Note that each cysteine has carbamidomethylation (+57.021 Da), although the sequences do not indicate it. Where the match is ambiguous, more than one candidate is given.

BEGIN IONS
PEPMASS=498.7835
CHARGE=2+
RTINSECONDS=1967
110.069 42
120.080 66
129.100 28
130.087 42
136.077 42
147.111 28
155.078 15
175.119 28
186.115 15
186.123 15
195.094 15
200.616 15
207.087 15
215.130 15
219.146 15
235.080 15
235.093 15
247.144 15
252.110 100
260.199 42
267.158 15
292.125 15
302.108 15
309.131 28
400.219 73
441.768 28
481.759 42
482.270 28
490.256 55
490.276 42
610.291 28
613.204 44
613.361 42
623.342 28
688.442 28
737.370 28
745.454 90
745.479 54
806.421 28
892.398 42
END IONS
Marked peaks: 110.07 -> immonium H; 120.08 -> immonium F; 129.10 -> y1-H2O; 130.09 -> y1-NH3; 147.11 -> y1; 155.08 -> int. GP; 235.08 -> b2-NH3; 252.11 -> b2; 260.20 -> y2; 309.13 -> b3; 441.77 -> y8²⁺; 490.28 -> p-NH3²⁺; 688.44 -> y6; 737.37 -> b7; 745.45 -> y7
Potential peptides:
* NHGPLAFLK (very high, 99%)
Elemental formula: C47H73N13O11
Calculated mass: 995.5553 Da
Precursor mass error: -2.8 ppm
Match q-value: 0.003
Observed mass: 995.552 Da
Residues the ladder does not order: P4-F7

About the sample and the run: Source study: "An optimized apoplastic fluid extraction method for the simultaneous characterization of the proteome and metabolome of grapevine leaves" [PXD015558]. Sample species: Vitis vinifera. Enzyme: trypsin. Data acquired on TripleTOF 6600.